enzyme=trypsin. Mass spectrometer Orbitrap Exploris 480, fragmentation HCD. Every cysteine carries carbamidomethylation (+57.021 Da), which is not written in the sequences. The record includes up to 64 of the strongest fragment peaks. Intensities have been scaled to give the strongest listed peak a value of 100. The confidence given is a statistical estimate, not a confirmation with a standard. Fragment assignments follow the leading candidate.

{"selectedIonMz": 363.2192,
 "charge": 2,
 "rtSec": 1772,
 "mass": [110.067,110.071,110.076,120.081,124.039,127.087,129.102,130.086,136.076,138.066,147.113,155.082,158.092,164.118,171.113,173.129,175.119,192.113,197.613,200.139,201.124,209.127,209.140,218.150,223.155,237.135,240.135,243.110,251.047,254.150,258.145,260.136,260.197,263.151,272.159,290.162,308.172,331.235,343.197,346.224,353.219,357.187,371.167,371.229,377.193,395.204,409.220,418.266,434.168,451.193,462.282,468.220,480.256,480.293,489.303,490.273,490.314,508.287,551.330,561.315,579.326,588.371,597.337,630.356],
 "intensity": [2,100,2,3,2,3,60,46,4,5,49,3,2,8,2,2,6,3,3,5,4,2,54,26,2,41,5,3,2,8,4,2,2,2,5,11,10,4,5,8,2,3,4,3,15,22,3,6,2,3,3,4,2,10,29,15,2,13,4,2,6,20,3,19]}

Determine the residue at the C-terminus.
It is lysine (K).

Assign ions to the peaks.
{"H immonium": 110.071, "y1-H2O": 129.102, "y1-NH3": 130.086, "y1": 147.113, "int. VA": 171.113, "y2-H2O": 200.139, "y2-NH3": 201.124, "a2": 209.140, "y2": 218.150, "b2": 237.135, "int. VAS-H2O": 240.135, "int. ASL-H2O": 254.150, "int. VAS": 258.145, "int. ASL": 272.159, "b3": 308.172, "y3": 331.235, "int. ASLA": 343.197, "int. VASL": 371.229, "b4-H2O": 377.193, "b4": 395.204, "y4": 418.266, "a5": 480.293, "y5": 489.303, "b5-H2O": 490.273, "b5": 508.287, "a6": 551.330, "b6-H2O": 561.315, "b6": 579.326, "y6": 588.371}

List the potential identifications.
HVASLAK
Match probability: 0.99